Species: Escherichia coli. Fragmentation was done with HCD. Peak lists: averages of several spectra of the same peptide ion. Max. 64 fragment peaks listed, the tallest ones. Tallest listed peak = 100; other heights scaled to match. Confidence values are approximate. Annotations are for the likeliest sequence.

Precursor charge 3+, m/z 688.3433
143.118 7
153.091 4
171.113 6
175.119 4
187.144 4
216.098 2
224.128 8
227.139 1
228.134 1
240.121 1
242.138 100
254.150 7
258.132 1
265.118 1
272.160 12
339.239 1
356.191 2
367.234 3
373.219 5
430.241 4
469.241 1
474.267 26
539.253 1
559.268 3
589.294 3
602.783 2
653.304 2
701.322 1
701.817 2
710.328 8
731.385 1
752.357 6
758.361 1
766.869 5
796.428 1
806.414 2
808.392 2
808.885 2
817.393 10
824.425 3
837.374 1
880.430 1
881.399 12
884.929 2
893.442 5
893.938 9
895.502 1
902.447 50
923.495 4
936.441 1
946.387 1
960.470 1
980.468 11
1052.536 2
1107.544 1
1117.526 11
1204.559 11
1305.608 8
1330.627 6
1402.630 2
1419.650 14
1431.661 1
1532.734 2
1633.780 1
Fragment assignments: {"y1": 175.119, "y3": 373.219, "y4": 474.267, "y5": 589.294, "y6": 752.357, "y7": 881.399, "y8": 980.468, "y9": 1117.526, "y9^2": 559.268, "y10": 1204.559, "y10^2": 602.783, "y11": 1305.608, "y11^2": 653.304, "y12": 1419.650, "y12^2": 710.328, "y13": 1532.734, "y13^2": 766.869, "y14": 1633.780, "y14^2": 817.393, "y16^2": 902.447, "b4": 430.241, "y3-17": 356.191, "y12-17": 1402.630, "y12-18^2": 701.322, "y12-17^2": 701.817, "y13-17^2": 758.361, "y14-18^2": 808.392, "y14-17^2": 808.885, "y16-18^2": 893.442, "y16-17^2": 893.938, "b17-17^2": 936.441, "int. GI-28": 143.118, "int. GI": 171.113, "int. NT": 216.098, "int. IN": 228.134, "int. GIT-18": 254.150, "int. GIT": 272.160}
Shortlist:
  AR[Dioxidation]GITINTSHVEYDTPTR (confidence 0.99)
Mods: dioxidation on R2
Chemical formula: C86H139N27O32
Calculated mass: 2062.0079 Da
Residues the ladder does not order: A1-R2, G3-I4, P16-T17